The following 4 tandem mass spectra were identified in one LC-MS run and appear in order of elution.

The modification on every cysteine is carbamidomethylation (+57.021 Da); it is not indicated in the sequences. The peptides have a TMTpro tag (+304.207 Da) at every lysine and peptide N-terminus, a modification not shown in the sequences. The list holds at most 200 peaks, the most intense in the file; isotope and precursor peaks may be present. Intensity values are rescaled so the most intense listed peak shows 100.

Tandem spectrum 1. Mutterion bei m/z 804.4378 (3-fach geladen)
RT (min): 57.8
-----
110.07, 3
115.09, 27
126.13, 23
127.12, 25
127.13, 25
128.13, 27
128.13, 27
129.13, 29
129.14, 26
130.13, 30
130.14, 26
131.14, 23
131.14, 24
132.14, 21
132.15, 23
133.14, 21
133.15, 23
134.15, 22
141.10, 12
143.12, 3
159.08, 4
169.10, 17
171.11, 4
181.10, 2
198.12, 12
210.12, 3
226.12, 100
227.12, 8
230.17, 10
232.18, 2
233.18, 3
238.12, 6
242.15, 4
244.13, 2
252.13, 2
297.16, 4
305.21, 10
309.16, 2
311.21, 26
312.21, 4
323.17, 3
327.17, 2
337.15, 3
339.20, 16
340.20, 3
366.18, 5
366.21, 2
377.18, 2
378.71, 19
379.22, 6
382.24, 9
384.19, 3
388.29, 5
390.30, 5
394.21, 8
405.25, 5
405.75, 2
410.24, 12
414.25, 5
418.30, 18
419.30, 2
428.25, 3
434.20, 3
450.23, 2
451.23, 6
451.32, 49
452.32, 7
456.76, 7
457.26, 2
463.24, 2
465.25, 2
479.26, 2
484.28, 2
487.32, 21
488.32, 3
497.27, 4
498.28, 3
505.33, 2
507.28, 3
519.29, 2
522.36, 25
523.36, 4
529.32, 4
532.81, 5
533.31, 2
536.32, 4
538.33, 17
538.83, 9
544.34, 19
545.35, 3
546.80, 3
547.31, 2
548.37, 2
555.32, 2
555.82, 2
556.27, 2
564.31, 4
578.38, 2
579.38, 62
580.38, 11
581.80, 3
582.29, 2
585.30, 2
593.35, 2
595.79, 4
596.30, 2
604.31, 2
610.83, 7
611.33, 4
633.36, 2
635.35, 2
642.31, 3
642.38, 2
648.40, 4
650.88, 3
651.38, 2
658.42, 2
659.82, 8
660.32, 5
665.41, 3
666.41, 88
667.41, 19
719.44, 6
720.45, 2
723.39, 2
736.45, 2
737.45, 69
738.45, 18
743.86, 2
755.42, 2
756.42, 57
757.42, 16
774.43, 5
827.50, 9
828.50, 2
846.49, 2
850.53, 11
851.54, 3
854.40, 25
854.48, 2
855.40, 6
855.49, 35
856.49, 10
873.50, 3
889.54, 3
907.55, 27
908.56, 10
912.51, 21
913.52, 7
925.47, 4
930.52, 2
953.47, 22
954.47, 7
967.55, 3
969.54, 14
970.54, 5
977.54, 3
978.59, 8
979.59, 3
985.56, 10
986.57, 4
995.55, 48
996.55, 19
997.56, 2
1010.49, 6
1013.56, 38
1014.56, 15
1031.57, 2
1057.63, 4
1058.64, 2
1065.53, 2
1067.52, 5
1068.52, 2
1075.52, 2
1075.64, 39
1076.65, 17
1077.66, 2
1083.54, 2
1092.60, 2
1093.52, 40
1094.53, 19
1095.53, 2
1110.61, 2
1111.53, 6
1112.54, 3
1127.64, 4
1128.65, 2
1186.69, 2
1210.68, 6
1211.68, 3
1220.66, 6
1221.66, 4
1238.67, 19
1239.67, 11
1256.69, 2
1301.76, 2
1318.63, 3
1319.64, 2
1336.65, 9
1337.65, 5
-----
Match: LS(+79.97)GPDVGTPQPAGLASGAK (prob. 90%)
Matched peaks: 226.12 = int. PQ | 666.41 = y4 | 737.45 = y5 | 579.38 = y3 | 756.42 = b5-H3PO4 | 451.32 = y1 | 1093.52 = b8-H2O | 1075.64 = y9 | 1013.56 = b8-H3PO4 | 855.49 = b6-H3PO4 | 130.13 = tag reporter | 129.13 = tag reporter | 907.55 = y7 | 128.13 = tag reporter | 128.13 = tag reporter | 130.14 = tag reporter | 129.14 = tag reporter | 854.40 = b5 | 522.36 = y2 | 127.12 = tag reporter | 127.13 = tag reporter | 131.14 = tag reporter | 133.15 = tag reporter | 132.15 = tag reporter | 131.14 = tag reporter | 126.13 = tag reporter | 134.15 = tag reporter | 953.47 = b6 | 487.32 = b2-H3PO4 | 133.14 = tag reporter | 132.14 = tag reporter | 912.51 = b7-H3PO4 | 1238.67 = b10-H3PO4 | 544.34 = b3-H3PO4 | 667.41 = y4 13C | 1094.53 = b8-H2O 13C | 738.45 = y5 13C | 418.30 = b1 | 1076.65 = y9 13C | 169.10 = int. PA | 538.33 = y9(2+) | 757.42 = b5-H3PO4 13C | 339.20 = int. PAGL | 1014.56 = b8-H3PO4 13C | 410.24 = int. PAGLA | 141.10 = int. PA-CO | 198.12 = int. PQ-CO | 1239.67 = b10-H3PO4 13C | 580.38 = y3 13C | 850.53 = y6 | 856.49 = b6-H3PO4 13C | 908.56 = y7 13C | 305.21 = intact tag | 1336.65 = b10 | 538.83 = y9(2+) 13C | 227.12 = int. PQ 13C | 978.59 = y8 | 394.21 = int. PQPA | 913.52 = b7-H3PO4 13C | 954.47 = b6 13C | 452.32 = y1 13C | 1111.53 = b8 | 1010.49 = b7 | 451.23 = int. PQPAG | 719.44 = y5-H2O | 855.40 = b5 13C | 1337.65 = b10 13C | 390.30 = a1 | 648.40 = y4-H2O | 925.47 = a6 | 171.11 = int. GL | 564.31 = int. PQPAGL | 1057.63 = y9-H2O | 297.16 = int. QPA | 523.36 = y2 13C | 529.32 = y9-H2O(2+) | 159.08 = int. GT | 242.15 = int. AGL | 497.27 = int. PAGLAS | 1112.54 = b8 13C | 323.17 = int. PQP | 1318.63 = b10-H2O | 143.12 = int. GL-CO | 889.54 = y7-H2O | 545.35 = b3-H3PO4 13C | 488.32 = b2-H3PO4 13C | 851.54 = y6 13C | 979.59 = y8 13C | 650.88 = y11(2+) | 340.20 = int. PAGL 13C | 384.19 = int. GTPQ | 585.30 = b2 | 593.35 = y10-H2O(2+) | 1186.69 = y10-NH3 | 1058.64 = y9-H2O 13C | 1110.61 = b9-H3PO4 | 651.38 = y11(2+) 13C | 1095.53 = b8-H2O 13C2 | 419.30 = b1 13C | 505.33 = y2-NH3 | 1077.66 = y9 13C2 | 1319.64 = b10-H2O 13C | 327.17 = int. TPQ | 309.16 = int. TPQ-H2O | 1083.54 = a8

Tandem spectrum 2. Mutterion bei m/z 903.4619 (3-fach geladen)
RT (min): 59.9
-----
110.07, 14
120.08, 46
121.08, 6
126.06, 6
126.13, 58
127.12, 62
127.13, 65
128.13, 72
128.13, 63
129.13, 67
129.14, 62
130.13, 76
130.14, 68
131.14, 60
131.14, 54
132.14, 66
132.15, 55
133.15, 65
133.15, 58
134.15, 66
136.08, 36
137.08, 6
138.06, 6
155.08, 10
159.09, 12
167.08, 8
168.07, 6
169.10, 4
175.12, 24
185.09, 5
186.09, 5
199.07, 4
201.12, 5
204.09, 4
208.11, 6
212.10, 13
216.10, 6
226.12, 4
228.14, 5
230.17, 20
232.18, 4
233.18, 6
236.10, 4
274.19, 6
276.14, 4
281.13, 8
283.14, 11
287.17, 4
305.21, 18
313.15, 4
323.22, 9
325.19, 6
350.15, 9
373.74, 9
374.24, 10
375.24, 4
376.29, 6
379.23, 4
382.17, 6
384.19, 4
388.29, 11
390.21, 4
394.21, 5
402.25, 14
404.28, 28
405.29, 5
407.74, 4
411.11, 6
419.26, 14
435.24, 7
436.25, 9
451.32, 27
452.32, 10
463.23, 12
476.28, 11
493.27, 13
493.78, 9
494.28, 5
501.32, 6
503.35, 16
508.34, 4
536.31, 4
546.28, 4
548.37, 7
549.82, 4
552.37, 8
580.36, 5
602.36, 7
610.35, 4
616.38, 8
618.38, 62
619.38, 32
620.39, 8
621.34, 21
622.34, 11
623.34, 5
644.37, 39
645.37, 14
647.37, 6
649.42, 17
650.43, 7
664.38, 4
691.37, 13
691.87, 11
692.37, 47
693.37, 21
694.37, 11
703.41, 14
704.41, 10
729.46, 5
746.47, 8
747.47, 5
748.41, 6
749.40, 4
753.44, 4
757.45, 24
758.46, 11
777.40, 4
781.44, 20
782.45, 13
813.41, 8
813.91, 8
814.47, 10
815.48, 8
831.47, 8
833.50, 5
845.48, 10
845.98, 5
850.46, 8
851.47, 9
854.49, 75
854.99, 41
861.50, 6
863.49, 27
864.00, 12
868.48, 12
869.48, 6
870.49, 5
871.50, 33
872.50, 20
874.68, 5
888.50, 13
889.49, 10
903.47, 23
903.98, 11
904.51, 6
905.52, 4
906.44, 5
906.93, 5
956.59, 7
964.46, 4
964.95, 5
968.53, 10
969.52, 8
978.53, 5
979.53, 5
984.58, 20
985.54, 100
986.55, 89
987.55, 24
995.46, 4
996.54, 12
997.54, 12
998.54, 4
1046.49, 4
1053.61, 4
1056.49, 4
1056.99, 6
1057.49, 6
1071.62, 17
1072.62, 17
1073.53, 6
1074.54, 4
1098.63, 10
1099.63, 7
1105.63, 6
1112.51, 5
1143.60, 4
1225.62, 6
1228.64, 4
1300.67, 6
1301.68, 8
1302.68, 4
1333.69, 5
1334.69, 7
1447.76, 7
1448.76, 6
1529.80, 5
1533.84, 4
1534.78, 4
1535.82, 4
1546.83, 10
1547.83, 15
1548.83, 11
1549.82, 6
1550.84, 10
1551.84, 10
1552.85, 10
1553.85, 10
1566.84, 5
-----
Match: NGPALGGLSCS(+79.97)PNLPGQTTVQVR with an M+1 precursor (prob. 98%)
Matched peaks: 985.54 = y9 | 986.55 = y9 13C | 130.13 = tag reporter | 128.13 = tag reporter | 130.14 = tag reporter | 129.13 = tag reporter | 132.14 = tag reporter | 134.15 = tag reporter | 133.15 = tag reporter | 127.13 = tag reporter | 128.13 = tag reporter | 127.12 = tag reporter | 129.14 = tag reporter | 131.14 = tag reporter | 126.13 = tag reporter | 133.15 = tag reporter | 132.15 = tag reporter | 131.14 = tag reporter | 644.37 = b4 | 871.50 = b7 | 175.12 = y1 | 987.55 = y9 13C2 | 757.45 = b5 | 984.58 = b8 | 872.50 = b7 13C | 305.21 = intact tag | 1071.62 = b9 | 1072.62 = b9 13C | 419.26 = b1 | 402.25 = y3 | 703.41 = y6 | 645.37 = b4 13C | 493.27 = y9(2+) | 888.50 = y8 | 476.28 = b2 | 758.46 = b5 13C | 283.14 = int. PGQ | 704.41 = y6 13C | 814.47 = b6 | 1098.63 = y10 | 493.78 = y9(2+) 13C | 813.41 = y15-H3PO4(2+) | 815.48 = b6 13C | 1301.68 = b11-H3PO4 13C | 813.91 = y15-H3PO4(2+) 13C | 831.47 = y7 | 616.38 = a4 | 1099.63 = y10 13C | 602.36 = y5 | 956.59 = a8 | 274.19 = y2 | 1300.67 = b11-H3PO4 | 325.19 = int. PNL | 501.32 = y4 | 494.28 = y9(2+) 13C2 | 228.14 = int. LGG | 729.46 = a5 | 384.19 = int. PGQT | 549.82 = y10(2+) | 1053.61 = b9-H2O | 226.12 = int. GPA | 1302.68 = b11-H3PO4 13C2

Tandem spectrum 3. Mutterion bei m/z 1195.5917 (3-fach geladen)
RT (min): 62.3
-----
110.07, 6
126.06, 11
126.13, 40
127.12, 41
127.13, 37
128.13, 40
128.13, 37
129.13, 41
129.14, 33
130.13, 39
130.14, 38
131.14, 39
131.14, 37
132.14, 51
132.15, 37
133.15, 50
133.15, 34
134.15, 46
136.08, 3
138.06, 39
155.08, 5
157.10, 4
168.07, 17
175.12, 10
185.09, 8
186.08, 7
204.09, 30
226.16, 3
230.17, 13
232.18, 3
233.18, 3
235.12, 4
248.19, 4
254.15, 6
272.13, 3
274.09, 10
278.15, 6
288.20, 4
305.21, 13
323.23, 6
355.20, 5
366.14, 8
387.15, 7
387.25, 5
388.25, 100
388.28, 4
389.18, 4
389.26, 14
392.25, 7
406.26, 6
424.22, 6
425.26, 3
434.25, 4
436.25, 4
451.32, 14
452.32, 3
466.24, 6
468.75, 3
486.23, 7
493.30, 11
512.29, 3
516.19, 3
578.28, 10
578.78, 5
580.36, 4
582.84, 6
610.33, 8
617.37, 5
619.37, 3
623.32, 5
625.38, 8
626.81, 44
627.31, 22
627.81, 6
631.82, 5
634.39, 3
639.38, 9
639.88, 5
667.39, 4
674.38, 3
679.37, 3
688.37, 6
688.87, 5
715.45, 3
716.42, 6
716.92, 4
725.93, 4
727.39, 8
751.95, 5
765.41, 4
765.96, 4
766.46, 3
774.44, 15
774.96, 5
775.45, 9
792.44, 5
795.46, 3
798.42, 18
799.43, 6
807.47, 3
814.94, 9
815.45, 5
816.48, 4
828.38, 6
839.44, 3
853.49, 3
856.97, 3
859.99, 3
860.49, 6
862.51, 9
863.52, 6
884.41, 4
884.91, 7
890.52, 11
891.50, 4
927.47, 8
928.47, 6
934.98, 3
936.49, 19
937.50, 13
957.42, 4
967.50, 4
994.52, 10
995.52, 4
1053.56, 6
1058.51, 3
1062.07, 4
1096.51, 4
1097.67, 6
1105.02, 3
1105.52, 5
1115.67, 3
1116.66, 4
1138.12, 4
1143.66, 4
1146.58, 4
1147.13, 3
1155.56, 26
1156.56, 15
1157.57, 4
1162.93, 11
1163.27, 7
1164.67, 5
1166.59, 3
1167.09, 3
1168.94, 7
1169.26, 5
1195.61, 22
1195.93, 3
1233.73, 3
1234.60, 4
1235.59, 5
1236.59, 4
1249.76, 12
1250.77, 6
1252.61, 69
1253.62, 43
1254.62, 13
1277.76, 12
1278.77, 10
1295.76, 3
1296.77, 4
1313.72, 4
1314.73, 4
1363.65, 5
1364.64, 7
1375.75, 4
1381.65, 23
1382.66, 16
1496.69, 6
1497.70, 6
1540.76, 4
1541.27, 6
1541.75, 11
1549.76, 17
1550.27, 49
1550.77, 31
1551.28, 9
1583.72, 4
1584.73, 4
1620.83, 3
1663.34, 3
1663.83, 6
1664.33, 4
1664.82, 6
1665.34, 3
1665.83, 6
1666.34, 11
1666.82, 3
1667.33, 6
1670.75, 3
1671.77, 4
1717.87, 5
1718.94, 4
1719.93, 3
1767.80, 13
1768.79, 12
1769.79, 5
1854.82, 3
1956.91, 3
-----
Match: T(+79.97)PPRDLPTIPGVTSPSSDEPPMEASQSHLR with an M+1 precursor (prob. 95%)
Matched peaks: 1252.61 = y11 | 132.14 = tag reporter | 133.15 = tag reporter | 1550.27 = y29(2+) 13C | 134.15 = tag reporter | 626.81 = y11(2+) | 1253.62 = y11 13C | 129.13 = tag reporter | 127.12 = tag reporter | 128.13 = tag reporter | 126.13 = tag reporter | 130.13 = tag reporter | 131.14 = tag reporter | 130.14 = tag reporter | 128.13 = tag reporter | 132.15 = tag reporter | 131.14 = tag reporter | 127.13 = tag reporter | 133.15 = tag reporter | 129.14 = tag reporter | 1550.77 = y29(2+) 13C2 | 1155.56 = y10 | 1381.65 = y12 | 627.31 = y11(2+) 13C | 798.42 = y7 | 1549.76 = y29(2+) | 1382.66 = y12 13C | 1156.56 = y10 13C | 305.21 = intact tag | 1767.80 = y16 | 1254.62 = y11 13C2 | 1768.79 = y16 13C | 1277.76 = b9-H3PO4 | 1541.75 = y29-H2O(2+) 13C2 | 175.12 = y1 | 578.28 = y10(2+) | 1278.77 = b9-H3PO4 13C | 814.94 = b12(2+) | 1551.28 = y29(2+) 13C3 | 639.38 = b9-H3PO4(2+) | 927.47 = y8 | 727.39 = y6 | 387.15 = int. PSSD | 486.23 = b1 | 1364.64 = y12-NH3 | 884.91 = y16(2+) 13C | 688.37 = b9(2+) | 1496.69 = y13 | 716.42 = b11-H3PO4(2+) | 627.81 = y11(2+) 13C2 | 1541.27 = y29-H2O(2+) 13C | 466.24 = int. PPRD | 799.43 = y7 13C | 254.15 = int. PGV | 928.47 = y8 13C | 1497.70 = y13 13C | 582.84 = b8-H3PO4(2+) | 110.07 = imm(H) | 860.49 = b14-H3PO4(2+) 13C | 1363.65 = y12-H2O | 631.82 = b8(2+) | 688.87 = b9(2+) 13C | 1769.79 = y16 13C2 | 1105.52 = y21(2+) 13C | 355.20 = int. PGVT | 578.78 = y10(2+) 13C | 639.88 = b9-H3PO4(2+) 13C | 1164.67 = b8-H3PO4 | 815.45 = b12(2+) 13C | 1235.59 = y11-NH3 | 623.32 = y5-NH3 | 716.92 = b11-H3PO4(2+) 13C | 288.20 = y2 | 884.41 = y16(2+) | 1584.73 = y14 13C | 765.41 = b11(2+) | 1583.72 = y14 | 1234.60 = y11-H2O | 1671.77 = y15 13C | 1375.75 = b9 | 816.48 = b13-H3PO4(2+) | 1096.51 = y21-NH3(2+) | 1236.59 = y11-NH3 13C | 1157.57 = y10 13C2 | 1540.76 = y29-H2O(2+) | 853.49 = b5-H3PO4 | 1105.02 = y21(2+) | 512.29 = y4 | 679.37 = b9-H2O(2+) | 425.26 = y3 | 1670.75 = y15 | 516.19 = int. PSSDE | 272.13 = int. SPS | 1854.82 = y17 | 859.99 = b14-H3PO4(2+) | 1058.51 = y9

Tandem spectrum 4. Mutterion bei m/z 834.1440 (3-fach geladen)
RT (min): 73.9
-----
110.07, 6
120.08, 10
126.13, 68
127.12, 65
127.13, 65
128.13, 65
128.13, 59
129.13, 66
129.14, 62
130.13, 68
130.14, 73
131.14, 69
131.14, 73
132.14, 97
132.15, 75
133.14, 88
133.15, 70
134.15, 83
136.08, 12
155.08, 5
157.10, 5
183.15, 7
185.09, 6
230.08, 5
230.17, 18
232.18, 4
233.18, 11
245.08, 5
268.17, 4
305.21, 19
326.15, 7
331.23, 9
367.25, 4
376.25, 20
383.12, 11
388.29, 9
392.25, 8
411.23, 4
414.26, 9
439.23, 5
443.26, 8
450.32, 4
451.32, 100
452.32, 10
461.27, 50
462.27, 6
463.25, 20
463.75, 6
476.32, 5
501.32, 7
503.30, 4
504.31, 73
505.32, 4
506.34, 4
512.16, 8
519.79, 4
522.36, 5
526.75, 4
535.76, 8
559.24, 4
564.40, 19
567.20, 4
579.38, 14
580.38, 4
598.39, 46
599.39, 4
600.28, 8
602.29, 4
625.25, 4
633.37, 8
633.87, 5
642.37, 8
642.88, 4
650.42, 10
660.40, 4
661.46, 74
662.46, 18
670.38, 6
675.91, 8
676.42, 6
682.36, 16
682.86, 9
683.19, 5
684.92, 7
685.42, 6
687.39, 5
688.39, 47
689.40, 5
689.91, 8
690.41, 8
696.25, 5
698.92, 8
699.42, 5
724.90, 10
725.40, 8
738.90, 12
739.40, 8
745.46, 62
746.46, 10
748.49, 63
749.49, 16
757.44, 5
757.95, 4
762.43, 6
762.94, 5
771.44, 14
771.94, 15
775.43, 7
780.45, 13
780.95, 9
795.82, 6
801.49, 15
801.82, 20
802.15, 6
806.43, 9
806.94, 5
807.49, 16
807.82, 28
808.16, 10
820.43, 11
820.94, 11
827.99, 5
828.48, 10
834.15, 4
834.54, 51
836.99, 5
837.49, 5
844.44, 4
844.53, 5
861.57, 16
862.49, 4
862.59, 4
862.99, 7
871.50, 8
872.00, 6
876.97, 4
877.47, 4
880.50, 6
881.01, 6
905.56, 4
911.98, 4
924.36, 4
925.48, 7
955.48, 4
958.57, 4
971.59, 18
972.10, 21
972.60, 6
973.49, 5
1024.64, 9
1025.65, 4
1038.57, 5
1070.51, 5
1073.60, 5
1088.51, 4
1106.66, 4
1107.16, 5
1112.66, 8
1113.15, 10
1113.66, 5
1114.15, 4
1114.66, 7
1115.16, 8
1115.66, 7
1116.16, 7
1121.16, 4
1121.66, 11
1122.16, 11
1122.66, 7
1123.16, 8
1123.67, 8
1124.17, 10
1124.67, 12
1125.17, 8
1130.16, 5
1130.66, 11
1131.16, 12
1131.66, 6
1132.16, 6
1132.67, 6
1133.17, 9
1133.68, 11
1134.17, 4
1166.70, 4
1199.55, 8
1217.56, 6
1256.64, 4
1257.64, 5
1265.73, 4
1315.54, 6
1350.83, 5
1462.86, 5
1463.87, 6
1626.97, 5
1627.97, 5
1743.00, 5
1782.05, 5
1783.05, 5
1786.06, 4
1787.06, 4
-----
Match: SS(+79.97)PLRIPGGNIYISPLK (prob. 99%)
Matched peaks: 451.32 = y1 | 132.14 = tag reporter | 133.14 = tag reporter | 134.15 = tag reporter | 132.15 = tag reporter | 661.46 = y3 | 131.14 = tag reporter | 130.14 = tag reporter | 504.31 = y6-NH3(2+) | 133.15 = tag reporter | 131.14 = tag reporter | 126.13 = tag reporter | 130.13 = tag reporter | 129.13 = tag reporter | 127.13 = tag reporter | 128.13 = tag reporter | 127.12 = tag reporter | 748.49 = y4 | 129.14 = tag reporter | 128.13 = tag reporter | 461.27 = b2-H3PO4 | 972.10 = y15(2+) 13C | 801.82 = parent-H3PO4(3+) 13C | 463.25 = b5(2+) | 305.21 = intact tag | 564.40 = y2 | 662.46 = y3 13C | 971.59 = y15(2+) | 749.49 = y4 13C | 682.36 = b10(2+) | 861.57 = y5 | 771.94 = b12-H3PO4(2+) 13C | 801.49 = parent-H3PO4(3+) | 771.44 = b12-H3PO4(2+) | 738.90 = b11(2+) | 136.08 = imm(Y) | 820.43 = b12(2+) | 820.94 = b12(2+) 13C | 452.32 = y1 13C | 828.48 = b13-H3PO4(2+) 13C | 331.23 = y3(2+) | 1024.64 = y6 | 682.86 = b10(2+) 13C | 414.26 = b5-H3PO4(2+) | 690.41 = b11-H3PO4(2+) 13C | 739.40 = b11(2+) 13C | 689.91 = b11-H3PO4(2+) | 633.37 = b10-H3PO4(2+) | 392.25 = b1 | 871.50 = b14-H3PO4(2+) | 925.48 = b5 | 326.15 = int. PGGN | 872.00 = b14-H3PO4(2+) 13C | 802.15 = parent-H3PO4(3+) 13C2 | 1463.87 = y11 13C | 463.75 = b5(2+) 13C | 462.27 = b2-H3PO4 13C | 972.60 = y15(2+) 13C2 | 185.09 = int. SP | 155.08 = int. PG | 827.99 = b13-H3PO4(2+) | 1462.86 = y11 | 633.87 = b10-H3PO4(2+) 13C | 157.10 = int. SP-CO | 439.23 = int. PGGNI | 1038.57 = b6 | 367.25 = int. PLR | 834.15 = parent(3+) | 877.47 = b13(2+) 13C | 876.97 = b13(2+) | 1265.73 = b10-H3PO4 | 268.17 = int. IPG | 559.24 = b2 | 519.79 = b6(2+) | 602.29 = int. PGGNIY

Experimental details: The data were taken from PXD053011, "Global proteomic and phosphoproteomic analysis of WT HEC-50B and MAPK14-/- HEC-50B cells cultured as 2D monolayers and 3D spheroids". The sample was taken from Homo sapiens. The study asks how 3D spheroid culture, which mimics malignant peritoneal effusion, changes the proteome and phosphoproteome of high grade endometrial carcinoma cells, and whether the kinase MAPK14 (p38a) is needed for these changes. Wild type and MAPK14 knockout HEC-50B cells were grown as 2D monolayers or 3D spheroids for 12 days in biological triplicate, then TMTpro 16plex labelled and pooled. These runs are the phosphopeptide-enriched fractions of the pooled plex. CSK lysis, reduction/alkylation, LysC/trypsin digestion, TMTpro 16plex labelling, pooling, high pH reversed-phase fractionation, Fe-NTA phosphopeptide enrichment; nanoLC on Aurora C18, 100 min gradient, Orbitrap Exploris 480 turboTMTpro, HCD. Sample details: strain: HEC-50B; material: cells; time: 12 days culture; extract: phosphopeptides (Fe-NTA enrichment); mixed conditions: wild type and MAPK14 knockout, 2D monolayer and 3D spheroid; fraction: 3. The protease used was trypsin. Fragment spectra were generated by HCD and measured on Orbitrap Exploris 480.